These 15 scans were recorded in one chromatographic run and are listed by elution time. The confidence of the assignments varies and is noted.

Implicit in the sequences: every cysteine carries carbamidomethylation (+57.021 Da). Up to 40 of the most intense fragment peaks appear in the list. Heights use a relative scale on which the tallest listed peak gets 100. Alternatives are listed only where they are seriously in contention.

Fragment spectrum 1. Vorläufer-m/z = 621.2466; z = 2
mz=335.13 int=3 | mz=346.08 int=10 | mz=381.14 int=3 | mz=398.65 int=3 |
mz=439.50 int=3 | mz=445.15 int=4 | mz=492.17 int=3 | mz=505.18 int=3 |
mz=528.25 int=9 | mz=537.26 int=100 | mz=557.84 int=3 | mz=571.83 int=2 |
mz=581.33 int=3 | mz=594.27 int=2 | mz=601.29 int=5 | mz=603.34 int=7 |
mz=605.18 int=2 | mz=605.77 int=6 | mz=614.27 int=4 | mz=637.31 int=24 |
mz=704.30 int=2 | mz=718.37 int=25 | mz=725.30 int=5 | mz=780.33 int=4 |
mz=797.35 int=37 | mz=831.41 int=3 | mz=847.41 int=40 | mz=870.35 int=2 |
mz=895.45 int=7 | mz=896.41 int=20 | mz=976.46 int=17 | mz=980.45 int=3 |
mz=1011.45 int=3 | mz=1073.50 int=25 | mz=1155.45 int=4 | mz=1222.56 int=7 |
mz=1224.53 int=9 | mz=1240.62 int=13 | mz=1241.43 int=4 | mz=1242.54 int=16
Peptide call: DDDVCPEYTK
Confidence in the match: moderate, 75%
Fragment matches: b3 at 346.08; b4 at 445.15; b5 at 605.18; y5 at 637.31; y6-NH3 at 780.33; y6 at 797.35; y7 at 896.41; y8 at 1011.45

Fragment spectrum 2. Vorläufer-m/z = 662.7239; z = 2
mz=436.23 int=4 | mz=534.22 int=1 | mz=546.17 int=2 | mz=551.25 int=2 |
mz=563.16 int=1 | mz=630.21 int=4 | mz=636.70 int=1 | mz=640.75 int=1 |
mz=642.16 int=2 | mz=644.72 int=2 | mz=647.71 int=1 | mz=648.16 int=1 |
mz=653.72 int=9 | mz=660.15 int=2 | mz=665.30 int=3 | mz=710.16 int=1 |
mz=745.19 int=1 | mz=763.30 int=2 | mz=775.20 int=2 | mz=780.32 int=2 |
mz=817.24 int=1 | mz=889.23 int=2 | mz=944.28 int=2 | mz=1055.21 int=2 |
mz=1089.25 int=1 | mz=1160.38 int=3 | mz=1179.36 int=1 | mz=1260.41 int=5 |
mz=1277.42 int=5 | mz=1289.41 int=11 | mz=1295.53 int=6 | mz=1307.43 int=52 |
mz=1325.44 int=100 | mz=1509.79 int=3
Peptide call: FSGAEDNDFNR, carrying an iron(III) ion in place of three protons (+52.911 Da) at an undetermined site
Confidence in the match: weak, 40%
Fragment matches: y3 at 436.23; y4-NH3 at 534.22; y4 at 551.25; parent-H2O^2+ at 653.72; b6 at 660.15; y5 at 665.30; y6-NH3 at 763.30; y6 at 780.32; b8 at 889.23; y7-H2O at 944.28

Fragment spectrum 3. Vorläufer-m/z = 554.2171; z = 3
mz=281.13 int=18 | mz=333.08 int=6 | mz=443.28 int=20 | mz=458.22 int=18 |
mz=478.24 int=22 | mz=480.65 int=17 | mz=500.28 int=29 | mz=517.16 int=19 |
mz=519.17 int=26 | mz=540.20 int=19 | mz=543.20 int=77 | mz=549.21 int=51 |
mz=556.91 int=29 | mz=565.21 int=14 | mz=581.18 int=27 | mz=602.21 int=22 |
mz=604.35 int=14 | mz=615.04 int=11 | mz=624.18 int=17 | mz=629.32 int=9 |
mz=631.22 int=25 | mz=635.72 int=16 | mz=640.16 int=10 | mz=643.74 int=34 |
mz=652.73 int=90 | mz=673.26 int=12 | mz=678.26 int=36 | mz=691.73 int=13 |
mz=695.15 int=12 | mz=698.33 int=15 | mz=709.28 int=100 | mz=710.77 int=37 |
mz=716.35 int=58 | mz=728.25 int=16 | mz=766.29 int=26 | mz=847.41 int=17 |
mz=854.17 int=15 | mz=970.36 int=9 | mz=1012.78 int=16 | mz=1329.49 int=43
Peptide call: DQITDTSMSEPQQK, carrying an iron(III) ion in place of three protons (+52.911 Da) at an undetermined site
Confidence in the match: strong, 90%
Fragment matches: b4 at 458.22; y4 at 500.28; y10^2+ at 602.21; y5 at 629.32; y11^2+ at 652.73; y12^2+ at 709.28; y6 at 716.35; y7 at 847.41

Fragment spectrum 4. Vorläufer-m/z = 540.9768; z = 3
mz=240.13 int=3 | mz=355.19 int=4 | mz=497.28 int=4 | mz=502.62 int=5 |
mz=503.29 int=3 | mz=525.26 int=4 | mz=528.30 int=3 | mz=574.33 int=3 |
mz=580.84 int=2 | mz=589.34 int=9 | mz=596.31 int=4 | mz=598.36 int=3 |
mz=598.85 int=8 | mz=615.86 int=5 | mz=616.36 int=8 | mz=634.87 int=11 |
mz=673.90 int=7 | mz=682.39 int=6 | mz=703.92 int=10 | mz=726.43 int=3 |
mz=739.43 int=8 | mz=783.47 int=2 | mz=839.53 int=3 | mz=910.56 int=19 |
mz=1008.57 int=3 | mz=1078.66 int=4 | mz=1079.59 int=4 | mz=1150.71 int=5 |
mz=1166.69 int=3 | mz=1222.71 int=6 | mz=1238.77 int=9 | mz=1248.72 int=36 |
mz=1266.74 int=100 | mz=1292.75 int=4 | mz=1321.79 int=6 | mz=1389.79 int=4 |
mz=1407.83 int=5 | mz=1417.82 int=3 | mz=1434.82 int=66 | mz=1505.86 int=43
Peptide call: KLGKPTTLAPSTAPAAP
Confidence in the match: strong, 90%
Fragment matches: y3-H2O at 240.13; y4 at 355.19; internal PSTAPA at 525.26; b12-H2O^2+ at 589.34; y7-H2O at 596.31; b12^2+ at 598.36; b14-NH3^2+ at 673.90; b14^2+ at 682.39; b7 at 726.43; b8 at 839.53; b9 at 910.56; y12-H2O at 1079.59; b13-H2O at 1248.72; b13 at 1266.74; b15-NH3 at 1417.82; b15 at 1434.82; b16 at 1505.86

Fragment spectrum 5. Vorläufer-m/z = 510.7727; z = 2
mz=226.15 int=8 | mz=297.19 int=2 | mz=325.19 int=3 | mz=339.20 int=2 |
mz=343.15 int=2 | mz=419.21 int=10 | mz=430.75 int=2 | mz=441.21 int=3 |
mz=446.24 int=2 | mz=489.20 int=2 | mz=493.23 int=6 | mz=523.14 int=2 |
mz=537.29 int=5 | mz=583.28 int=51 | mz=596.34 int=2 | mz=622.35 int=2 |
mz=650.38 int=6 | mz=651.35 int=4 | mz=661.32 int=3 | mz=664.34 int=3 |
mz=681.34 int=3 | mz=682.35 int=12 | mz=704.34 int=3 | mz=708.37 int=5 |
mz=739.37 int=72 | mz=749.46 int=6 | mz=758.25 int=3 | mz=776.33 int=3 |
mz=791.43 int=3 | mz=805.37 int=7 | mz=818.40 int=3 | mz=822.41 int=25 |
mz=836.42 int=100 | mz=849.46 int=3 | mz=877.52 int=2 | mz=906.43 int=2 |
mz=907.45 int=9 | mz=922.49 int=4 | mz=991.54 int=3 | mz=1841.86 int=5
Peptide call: LAPGVAADIGH
Confidence in the match: very strong, 99%
Fragment matches: internal APGV at 325.19; b4 at 339.20; y4 at 441.21; y6 at 583.28; y7-H2O at 664.34; y7 at 682.35; y8 at 739.37; y9-H2O at 818.40; y9 at 836.42; y10 at 907.45

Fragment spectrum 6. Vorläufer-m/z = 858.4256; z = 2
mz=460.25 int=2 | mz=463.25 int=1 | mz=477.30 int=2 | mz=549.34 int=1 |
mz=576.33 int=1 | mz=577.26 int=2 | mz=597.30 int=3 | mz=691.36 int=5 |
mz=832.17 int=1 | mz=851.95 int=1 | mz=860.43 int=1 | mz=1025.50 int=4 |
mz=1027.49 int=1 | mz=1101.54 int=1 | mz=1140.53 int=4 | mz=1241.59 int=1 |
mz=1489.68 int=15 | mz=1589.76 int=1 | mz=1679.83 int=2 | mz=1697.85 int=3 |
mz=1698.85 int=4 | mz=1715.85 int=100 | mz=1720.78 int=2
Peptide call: ILSYVDGEELHGGQAK
Confidence in the match: strong, 90%
Fragment matches: y5 at 460.25; internal LSYV at 463.25; b5 at 576.33; y6 at 597.30; b6 at 691.36; y10 at 1025.50; b10-H2O at 1101.54; y11 at 1140.53; y14 at 1489.68; parent at 1715.85

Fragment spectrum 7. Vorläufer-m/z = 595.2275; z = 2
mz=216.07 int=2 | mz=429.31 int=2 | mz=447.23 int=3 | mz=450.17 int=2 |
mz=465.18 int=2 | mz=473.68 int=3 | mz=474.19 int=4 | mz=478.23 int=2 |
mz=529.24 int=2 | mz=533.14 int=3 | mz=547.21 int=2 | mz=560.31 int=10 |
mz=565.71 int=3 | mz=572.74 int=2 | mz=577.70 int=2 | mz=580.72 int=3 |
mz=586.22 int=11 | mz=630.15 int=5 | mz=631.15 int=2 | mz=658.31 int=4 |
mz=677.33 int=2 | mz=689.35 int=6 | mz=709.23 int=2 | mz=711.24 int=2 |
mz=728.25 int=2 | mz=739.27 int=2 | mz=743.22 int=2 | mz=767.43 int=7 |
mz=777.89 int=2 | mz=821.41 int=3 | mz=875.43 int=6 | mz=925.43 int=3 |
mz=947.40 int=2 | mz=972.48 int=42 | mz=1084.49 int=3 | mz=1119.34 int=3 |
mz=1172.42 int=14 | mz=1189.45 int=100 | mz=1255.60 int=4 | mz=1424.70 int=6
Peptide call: NEFADLANSR and an iron(III) ion in place of three protons (+52.911 Da), position not fixed by the fragments
Confidence in the match: weak, 40%
Fragment matches: y4 at 447.23; y8^2+ at 473.68; parent-H2O^2+ at 586.22; y6 at 728.25; b6 at 743.22; parent at 1189.45

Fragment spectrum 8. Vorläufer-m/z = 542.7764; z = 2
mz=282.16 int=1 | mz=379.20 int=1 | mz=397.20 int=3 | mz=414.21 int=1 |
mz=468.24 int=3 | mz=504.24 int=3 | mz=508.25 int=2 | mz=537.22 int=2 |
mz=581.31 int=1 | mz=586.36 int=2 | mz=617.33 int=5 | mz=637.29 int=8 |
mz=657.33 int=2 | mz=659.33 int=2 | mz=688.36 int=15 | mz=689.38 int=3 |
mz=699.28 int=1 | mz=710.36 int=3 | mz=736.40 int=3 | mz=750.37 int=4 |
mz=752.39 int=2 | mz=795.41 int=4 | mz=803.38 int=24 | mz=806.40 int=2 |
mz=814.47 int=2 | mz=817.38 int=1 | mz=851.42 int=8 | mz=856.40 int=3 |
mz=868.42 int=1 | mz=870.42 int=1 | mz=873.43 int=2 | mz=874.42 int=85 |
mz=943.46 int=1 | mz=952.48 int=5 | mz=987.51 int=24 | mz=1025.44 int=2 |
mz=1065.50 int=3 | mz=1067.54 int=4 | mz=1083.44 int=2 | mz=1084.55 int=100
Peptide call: PLADALEAER
Confidence in the match: very strong, 99%
Fragment matches: b4-H2O at 379.20; b4 at 397.20; b5 at 468.24; y4 at 504.24; y5 at 617.33; y6 at 688.36; b7 at 710.36; y7 at 803.38; y8-H2O at 856.40; y8 at 874.42; y9 at 987.51; parent at 1084.55

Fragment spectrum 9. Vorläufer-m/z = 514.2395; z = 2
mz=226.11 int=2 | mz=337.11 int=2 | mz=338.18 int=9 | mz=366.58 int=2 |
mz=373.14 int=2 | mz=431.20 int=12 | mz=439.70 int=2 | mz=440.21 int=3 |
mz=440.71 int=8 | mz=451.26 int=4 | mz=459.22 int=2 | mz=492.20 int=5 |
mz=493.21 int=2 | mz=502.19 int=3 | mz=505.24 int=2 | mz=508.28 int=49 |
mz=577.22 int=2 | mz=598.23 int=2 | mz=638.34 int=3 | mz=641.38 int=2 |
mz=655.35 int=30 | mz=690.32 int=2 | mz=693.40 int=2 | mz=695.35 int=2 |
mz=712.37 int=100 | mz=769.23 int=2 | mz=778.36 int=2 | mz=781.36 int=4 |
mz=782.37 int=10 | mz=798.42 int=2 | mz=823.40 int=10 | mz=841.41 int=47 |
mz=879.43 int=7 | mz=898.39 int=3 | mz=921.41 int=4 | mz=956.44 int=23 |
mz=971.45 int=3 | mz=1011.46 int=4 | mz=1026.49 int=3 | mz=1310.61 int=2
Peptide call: ADEGFGLYR
Confidence in the match: very strong, 99%
Fragment matches: y2 at 338.18; y3 at 451.26; b5-H2O at 502.19; parent-H2O^2+ at 505.24; y4 at 508.28; b6 at 577.22; y5 at 655.35; y6-NH3 at 695.35; y6 at 712.37; y7-H2O at 823.40; y7 at 841.41; y8 at 956.44

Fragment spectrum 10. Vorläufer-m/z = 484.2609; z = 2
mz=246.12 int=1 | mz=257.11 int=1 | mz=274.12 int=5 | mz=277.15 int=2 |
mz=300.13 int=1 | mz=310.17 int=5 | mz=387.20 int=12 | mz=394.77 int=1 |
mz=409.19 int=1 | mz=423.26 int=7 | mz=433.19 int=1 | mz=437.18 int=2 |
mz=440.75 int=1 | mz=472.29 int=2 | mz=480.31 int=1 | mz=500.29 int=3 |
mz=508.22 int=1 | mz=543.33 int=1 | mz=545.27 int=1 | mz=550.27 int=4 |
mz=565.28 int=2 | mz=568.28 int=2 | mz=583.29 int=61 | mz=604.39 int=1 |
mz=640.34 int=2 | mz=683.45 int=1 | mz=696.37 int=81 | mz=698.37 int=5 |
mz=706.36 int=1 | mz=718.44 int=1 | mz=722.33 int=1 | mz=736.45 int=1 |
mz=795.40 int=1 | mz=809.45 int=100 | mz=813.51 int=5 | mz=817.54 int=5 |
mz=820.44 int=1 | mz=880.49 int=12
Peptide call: SALICLYK
Confidence in the match: very strong, 99%
Fragment matches: y3 at 423.26; internal CLY at 437.18; y7^2+ at 440.75; internal LICL at 500.29; b5 at 545.27; internal ICLY at 550.27; y4 at 583.29; b6-H2O at 640.34; y5 at 696.37; y6 at 809.45; y7 at 880.49

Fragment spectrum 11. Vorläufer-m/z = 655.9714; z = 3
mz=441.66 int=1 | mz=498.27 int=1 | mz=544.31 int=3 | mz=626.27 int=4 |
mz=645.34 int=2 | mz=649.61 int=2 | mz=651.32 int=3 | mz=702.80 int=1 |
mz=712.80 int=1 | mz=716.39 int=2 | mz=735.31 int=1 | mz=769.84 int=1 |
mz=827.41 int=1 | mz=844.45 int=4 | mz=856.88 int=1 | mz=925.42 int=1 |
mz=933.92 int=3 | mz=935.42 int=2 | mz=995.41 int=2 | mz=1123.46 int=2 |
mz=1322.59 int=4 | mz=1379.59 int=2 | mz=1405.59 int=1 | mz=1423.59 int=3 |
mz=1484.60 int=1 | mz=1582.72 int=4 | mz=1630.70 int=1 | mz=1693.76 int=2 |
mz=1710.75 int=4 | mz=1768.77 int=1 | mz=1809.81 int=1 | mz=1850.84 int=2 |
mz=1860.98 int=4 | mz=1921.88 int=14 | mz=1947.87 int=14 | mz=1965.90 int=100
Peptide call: VGVELSQDLQQATPAQTK with an iron(III) ion in place of three protons (+52.911 Da); the site is not settled
Confidence in the match: weak, 40%
Fragment matches: y5 at 544.31; y7 at 716.39; y8 at 844.45; y17^2+ at 933.92; y15 at 1710.75; y16 at 1809.81; parent at 1965.90

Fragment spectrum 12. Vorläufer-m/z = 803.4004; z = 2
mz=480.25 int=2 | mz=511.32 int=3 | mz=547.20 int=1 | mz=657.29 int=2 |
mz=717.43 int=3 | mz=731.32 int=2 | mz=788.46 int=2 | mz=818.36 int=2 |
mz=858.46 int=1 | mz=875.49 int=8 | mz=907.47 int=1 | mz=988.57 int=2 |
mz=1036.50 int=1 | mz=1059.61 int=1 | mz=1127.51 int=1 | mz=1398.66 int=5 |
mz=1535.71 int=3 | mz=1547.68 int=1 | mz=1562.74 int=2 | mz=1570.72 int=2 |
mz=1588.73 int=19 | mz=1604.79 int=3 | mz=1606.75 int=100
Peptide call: STENDALSATVTQLR
Confidence in the match: strong, 90%
Fragment matches: b5 at 547.20; y6 at 717.43; b7 at 731.32; y7 at 788.46; b8 at 818.36; y8-NH3 at 858.46; y8 at 875.49; y9 at 988.57; y10 at 1059.61

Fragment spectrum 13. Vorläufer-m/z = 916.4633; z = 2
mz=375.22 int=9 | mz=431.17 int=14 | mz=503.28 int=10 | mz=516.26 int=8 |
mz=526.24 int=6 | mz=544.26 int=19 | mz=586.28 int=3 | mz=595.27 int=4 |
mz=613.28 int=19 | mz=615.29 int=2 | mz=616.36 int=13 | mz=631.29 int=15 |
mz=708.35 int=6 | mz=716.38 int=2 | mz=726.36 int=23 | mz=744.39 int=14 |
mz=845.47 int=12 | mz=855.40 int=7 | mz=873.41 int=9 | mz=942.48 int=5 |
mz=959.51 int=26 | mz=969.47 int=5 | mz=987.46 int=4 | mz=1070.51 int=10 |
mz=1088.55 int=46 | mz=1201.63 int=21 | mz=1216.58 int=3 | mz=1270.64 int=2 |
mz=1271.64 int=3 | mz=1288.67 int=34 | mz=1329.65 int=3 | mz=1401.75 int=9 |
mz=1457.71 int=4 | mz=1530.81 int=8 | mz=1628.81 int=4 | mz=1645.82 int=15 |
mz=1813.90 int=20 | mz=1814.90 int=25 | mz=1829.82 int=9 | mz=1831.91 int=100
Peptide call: SVDELSIENTQLQDLK
Confidence in the match: very strong, 99%
Fragment matches: y3 at 375.22; b4 at 431.17; y4 at 503.28; a5 at 516.26; b5-H2O at 526.24; b5 at 544.26; b6-H2O at 613.28; y5 at 616.36; b6 at 631.29; a7 at 716.38; b7-H2O at 726.36; b7 at 744.39; y7 at 845.47; b8-H2O at 855.40; b8 at 873.41; y8-NH3 at 942.48; y8 at 959.51; b9-H2O at 969.47; b9 at 987.46; b10-H2O at 1070.51; y9 at 1088.55; y10 at 1201.63; b11 at 1216.58; y11-H2O at 1270.64; y11-NH3 at 1271.64; y11 at 1288.67; b12 at 1329.65; y12 at 1401.75; b13 at 1457.71; y13 at 1530.81; y14-NH3 at 1628.81; y14 at 1645.82; parent at 1831.91

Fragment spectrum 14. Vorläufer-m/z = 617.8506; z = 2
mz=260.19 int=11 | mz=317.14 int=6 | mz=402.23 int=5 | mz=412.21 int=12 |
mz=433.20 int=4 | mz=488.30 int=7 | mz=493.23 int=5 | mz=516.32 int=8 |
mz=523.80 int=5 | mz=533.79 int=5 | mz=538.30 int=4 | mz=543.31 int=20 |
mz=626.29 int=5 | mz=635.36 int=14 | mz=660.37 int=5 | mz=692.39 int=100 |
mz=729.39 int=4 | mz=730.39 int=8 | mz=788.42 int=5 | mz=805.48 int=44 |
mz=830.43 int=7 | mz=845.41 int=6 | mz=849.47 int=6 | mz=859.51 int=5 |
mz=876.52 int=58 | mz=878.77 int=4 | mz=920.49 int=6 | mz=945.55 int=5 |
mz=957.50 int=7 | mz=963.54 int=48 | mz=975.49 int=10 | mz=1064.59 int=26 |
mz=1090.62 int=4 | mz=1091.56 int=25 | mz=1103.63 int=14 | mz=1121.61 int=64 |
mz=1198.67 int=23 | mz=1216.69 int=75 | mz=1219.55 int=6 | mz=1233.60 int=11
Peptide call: IGTSAIGFLDIK
Confidence in the match: very strong, 99%
Fragment matches: y2 at 260.19; b5-H2O at 412.21; internal GFLD at 433.20; y4 at 488.30; b6 at 543.31; y6 at 692.39; b8-H2O at 729.39; y7 at 805.48; y8 at 876.52; b10-H2O at 957.50; y9 at 963.54; y10 at 1064.59; y11 at 1121.61

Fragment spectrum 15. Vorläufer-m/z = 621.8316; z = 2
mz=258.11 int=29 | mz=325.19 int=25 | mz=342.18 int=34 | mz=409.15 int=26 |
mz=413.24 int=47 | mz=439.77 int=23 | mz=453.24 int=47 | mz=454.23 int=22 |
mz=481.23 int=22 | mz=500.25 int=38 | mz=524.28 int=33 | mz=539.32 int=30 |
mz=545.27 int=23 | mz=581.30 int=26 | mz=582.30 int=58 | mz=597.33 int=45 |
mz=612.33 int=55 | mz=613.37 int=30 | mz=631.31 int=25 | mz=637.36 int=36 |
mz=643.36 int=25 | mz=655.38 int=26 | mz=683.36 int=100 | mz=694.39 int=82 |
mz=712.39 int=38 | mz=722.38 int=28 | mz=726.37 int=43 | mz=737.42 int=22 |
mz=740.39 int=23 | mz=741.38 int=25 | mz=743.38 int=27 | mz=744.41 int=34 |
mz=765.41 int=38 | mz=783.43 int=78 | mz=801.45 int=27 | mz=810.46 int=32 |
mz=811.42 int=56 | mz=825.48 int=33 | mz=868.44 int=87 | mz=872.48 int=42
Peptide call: DAALAGLAGAGLTAA
Confidence in the match: very strong, 99%
Fragment matches: b3 at 258.11; b6-H2O at 481.23; b7 at 612.33; b8 at 683.36; b9-H2O at 722.38; b9 at 740.39; y9 at 744.41; y10-H2O at 783.43; y10 at 801.45; b10 at 811.42; b11 at 868.44; y11 at 872.48

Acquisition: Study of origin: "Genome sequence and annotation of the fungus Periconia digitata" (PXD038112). The sample material stems from Periconia digitata. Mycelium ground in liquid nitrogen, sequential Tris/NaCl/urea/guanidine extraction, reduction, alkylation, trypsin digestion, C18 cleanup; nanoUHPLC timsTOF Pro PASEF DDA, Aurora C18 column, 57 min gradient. Conditions of this sample: strain: Y3 (CNCM I-4278); material: mycelium. The protease here was trypsin. MS instrument: timsTOF Pro.